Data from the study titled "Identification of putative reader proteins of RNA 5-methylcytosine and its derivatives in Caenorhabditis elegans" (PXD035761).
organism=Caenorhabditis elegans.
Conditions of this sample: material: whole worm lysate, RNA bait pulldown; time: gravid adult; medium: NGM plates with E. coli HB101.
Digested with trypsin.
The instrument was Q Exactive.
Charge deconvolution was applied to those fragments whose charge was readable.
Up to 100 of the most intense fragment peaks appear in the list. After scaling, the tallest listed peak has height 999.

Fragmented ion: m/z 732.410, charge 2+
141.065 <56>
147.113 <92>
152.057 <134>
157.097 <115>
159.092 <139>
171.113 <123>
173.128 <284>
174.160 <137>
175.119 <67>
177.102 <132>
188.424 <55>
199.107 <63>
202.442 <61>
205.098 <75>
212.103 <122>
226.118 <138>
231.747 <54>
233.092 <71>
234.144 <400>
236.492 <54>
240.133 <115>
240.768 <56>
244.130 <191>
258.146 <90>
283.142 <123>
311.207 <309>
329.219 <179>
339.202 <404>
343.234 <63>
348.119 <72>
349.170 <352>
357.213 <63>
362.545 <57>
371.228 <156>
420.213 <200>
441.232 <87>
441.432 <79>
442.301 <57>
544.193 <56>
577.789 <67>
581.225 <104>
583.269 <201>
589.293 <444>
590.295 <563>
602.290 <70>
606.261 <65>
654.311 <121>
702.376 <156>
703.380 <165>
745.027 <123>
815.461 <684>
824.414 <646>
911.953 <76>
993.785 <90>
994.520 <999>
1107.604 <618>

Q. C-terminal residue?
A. K, that is, lysine.

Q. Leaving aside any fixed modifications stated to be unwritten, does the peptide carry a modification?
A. Yes. The peptide carries the following: deamidation on N13.

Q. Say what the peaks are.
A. y1 147.113; y2 234.144; y3 349.170; y4 420.213; y5 583.269; y6 654.311; y8 824.414; y10 994.520; y11 1107.604; b2 157.097; b3 244.130; b4 357.213; b3-H2O 226.118; b4-H2O 339.202; a4 329.219; internal LG 171.113; internal GSI-H2O 240.133; internal GSI 258.146; internal GSIL 371.228

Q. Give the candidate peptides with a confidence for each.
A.
* VGSILGLGLAYAN[Deamidated]SK (99%)

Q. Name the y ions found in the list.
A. y1, y2, y3, y4, y5, y6, y8, y10 and y11.

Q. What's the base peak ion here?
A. Ion y10 is the peak at m/z 994.520: the last 10 residues (GLGLAYANSK), charge 1+.

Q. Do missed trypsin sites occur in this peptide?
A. None.

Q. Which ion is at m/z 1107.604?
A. m/z 1107.604 represents y11, namely the last 11 residues (LGLGLAYANSK), charge 1+.